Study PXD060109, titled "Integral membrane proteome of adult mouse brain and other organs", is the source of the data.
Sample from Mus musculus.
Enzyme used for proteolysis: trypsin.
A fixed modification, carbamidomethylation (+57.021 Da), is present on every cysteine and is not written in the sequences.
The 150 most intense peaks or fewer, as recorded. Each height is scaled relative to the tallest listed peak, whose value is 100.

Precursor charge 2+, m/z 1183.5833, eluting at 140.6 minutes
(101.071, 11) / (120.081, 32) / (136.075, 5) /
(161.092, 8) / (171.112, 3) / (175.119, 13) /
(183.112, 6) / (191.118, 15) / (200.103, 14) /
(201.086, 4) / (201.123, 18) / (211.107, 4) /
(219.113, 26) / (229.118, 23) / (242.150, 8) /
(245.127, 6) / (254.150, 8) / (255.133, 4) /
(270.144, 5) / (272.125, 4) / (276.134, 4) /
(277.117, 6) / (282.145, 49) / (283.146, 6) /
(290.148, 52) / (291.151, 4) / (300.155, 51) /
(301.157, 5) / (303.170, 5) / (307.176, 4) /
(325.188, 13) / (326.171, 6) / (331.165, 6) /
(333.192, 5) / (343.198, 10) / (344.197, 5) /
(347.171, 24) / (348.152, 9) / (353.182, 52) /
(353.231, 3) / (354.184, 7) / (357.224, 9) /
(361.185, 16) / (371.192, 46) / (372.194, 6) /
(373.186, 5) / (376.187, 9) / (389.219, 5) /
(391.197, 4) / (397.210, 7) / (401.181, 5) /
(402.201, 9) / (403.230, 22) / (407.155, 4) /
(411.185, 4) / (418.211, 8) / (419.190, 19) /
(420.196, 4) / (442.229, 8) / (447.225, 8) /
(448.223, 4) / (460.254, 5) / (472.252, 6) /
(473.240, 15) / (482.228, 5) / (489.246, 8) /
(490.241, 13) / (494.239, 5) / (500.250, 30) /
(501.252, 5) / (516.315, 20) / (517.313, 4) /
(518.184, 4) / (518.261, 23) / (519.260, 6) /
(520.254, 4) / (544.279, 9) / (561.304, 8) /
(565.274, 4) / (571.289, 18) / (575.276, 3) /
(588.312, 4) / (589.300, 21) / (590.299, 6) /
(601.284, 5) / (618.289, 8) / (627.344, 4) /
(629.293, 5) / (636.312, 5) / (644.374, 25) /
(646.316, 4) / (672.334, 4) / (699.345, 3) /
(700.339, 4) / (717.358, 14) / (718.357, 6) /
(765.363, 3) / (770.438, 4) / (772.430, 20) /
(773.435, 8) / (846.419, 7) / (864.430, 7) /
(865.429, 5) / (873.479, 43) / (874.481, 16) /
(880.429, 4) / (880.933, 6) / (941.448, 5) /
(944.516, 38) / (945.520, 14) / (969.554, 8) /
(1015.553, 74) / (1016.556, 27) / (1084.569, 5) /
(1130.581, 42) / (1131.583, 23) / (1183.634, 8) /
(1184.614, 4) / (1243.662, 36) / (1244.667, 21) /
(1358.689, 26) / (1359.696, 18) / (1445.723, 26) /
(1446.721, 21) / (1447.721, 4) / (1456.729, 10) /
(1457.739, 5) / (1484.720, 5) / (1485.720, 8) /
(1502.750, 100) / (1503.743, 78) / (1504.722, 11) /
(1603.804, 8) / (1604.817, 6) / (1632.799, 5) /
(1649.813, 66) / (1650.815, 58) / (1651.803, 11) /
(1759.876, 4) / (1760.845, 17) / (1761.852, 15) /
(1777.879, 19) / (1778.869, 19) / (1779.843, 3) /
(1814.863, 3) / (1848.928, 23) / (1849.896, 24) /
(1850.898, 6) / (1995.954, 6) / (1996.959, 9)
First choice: EVAAFAQFGSDLDAATQQLLS[Formyl]R [very likely, 90%]
Modified residues: formylation on S21
Precursor mass error: -1.2 ppm
Cleavages seen: 20 of 21
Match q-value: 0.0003
Organism: Mus musculus
Measured neutral mass: 2365.152 Da
Residues whose order the peaks leave open: E1-V2
Peak annotations: y1 at 175.119, y2 at 290.148, y3 at 403.230, y4 at 516.315, y5 at 644.374, y6 at 772.430, y7 at 873.479, y8 at 944.516, y9 at 1015.553, y10 at 1130.581, y11 at 1243.662, y12 at 1358.689, y13 at 1445.723, y14 at 1502.750, y15 at 1649.813, y16 at 1777.879, y17 at 1848.928, b2 at 229.118, b3 at 300.155, b4 at 371.192, b5 at 518.261, b6 at 589.300, b7 at 717.358, b8 at 864.430, y5-NH3 at 627.344, y14-H2O at 1484.720, y14-NH3 at 1485.720, y15-NH3 at 1632.799, y16-H2O at 1759.876, y16-NH3 at 1760.845, y16-H2O^2 at 880.429, y16-NH3^2 at 880.933, b2-H2O at 211.107, b3-H2O at 282.145, b4-H2O at 353.182, b5-H2O at 500.250, b6-H2O at 571.289, b7-H2O at 699.345, b7-NH3 at 700.339, b8-H2O at 846.419, a2 at 201.123, a4 at 343.198, a6 at 561.304, int. VA at 171.112, int. AF-CO at 191.118, int. AQ at 200.103, int. AF at 219.113, int. QL at 242.150, int. QF at 276.134, int. FAQ at 347.171, int. AAFA at 361.185, int. VAAF at 389.219, int. FGSD at 407.155, int. AFAQ at 418.211, int. FAQF at 494.239, imm(Q) at 101.071, imm(F) at 120.081, b3-H2O isotope at 283.146, y2 isotope at 291.151, b3 isotope at 301.157, b4-H2O isotope at 354.184, b4 isotope at 372.194, b5-H2O isotope at 501.252, b5 isotope at 519.260, b6 isotope at 590.299, b7 isotope at 718.357, y6 isotope at 773.435, b8 isotope at 865.429, y7 isotope at 874.481, y8 isotope at 945.520, y9 isotope at 1016.556, y10 isotope at 1131.583, y11 isotope at 1244.667, y12 isotope at 1359.696, y13 isotope at 1446.721, y13 2nd isotope at 1447.721, y14 isotope at 1503.743, y15 isotope at 1650.815, y16-NH3 isotope at 1761.852, y16 isotope at 1778.869